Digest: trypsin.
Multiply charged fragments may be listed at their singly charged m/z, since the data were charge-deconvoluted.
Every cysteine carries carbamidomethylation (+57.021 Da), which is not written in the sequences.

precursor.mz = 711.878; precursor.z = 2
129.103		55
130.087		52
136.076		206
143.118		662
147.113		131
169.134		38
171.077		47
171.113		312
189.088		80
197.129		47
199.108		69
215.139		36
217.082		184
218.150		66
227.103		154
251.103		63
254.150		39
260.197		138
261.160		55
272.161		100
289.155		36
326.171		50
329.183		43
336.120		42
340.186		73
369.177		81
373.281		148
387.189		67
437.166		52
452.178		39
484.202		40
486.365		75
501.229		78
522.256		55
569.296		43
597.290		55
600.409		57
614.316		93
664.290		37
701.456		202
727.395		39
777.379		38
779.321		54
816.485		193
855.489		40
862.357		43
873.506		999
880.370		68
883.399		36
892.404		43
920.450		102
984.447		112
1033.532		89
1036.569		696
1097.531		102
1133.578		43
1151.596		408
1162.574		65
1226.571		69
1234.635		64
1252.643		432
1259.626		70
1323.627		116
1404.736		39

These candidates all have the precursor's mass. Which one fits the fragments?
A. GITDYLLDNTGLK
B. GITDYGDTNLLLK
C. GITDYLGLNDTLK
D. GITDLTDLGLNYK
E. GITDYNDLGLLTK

Option B.

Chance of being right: 99%
Fragment annotation:
mz,ion
129.103,y1-H2O
130.087,y1-NH3
136.076,immonium Y
143.118,a2
147.113,y1
171.113,b2
189.088,int. TD-CO
197.129,int. IT-H2O
215.139,int. IT
217.082,int. TD
254.150,b3-H2O
260.197,y2
272.161,b3
329.183,int. TNL
336.120,int. DYG
369.177,b4-H2O
373.281,y3
387.189,b4
437.166,int. TDYG
486.365,y4
600.409,y5
701.456,y6
816.485,y7
855.489,y8-H2O
873.506,y8
1036.569,y9
1133.578,y10-H2O
1151.596,y10
1234.635,y11-H2O
1252.643,y11
1259.626,b12-NH3